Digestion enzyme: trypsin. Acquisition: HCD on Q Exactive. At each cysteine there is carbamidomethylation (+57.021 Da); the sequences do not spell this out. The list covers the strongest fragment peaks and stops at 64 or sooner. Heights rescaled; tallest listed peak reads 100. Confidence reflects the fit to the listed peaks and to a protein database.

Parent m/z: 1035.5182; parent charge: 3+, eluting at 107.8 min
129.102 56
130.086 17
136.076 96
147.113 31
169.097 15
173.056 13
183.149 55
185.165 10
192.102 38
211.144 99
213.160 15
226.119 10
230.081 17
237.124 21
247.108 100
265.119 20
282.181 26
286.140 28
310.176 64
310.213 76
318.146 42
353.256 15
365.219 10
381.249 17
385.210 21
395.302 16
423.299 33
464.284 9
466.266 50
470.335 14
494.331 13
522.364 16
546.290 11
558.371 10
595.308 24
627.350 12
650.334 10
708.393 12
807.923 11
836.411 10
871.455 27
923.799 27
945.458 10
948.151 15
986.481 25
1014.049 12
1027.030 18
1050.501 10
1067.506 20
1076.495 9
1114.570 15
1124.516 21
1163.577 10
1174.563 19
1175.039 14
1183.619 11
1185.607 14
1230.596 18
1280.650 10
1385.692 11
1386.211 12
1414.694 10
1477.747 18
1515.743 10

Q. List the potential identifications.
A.
  YTAPLVLVDKDTSDATDNAKDYIEGVYK, probability 99%

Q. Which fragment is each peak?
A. y1-H2O at 129.102, y1-NH3 at 130.086, Y immonium at 136.076, y1 at 147.113, int(AP) at 169.097, int(PL-CO) at 183.149, int(LV-CO) at 185.165, int(PL) at 211.144, int(LV) at 213.160, a2 at 237.124, b2-H2O at 247.108, b2 at 265.119, int(APL) at 282.181, int(EGV) at 286.140, y2 at 310.176, int(PLV) at 310.213, b3-H2O at 318.146, int(APLV) at 381.249, int(PLVL) at 423.299, y4 at 466.266, int(PLVLV) at 522.364, b5 at 546.290, y5 at 595.308, b6-H2O at 627.350, y11 2+ at 650.334, y6 at 708.393, y7 at 871.455, y25 3+ at 923.799, y8 at 986.481, y9 at 1114.570, y20 2+ at 1124.516, y10 at 1185.607, y22 2+ at 1230.596, y12 at 1414.694, y13 at 1515.743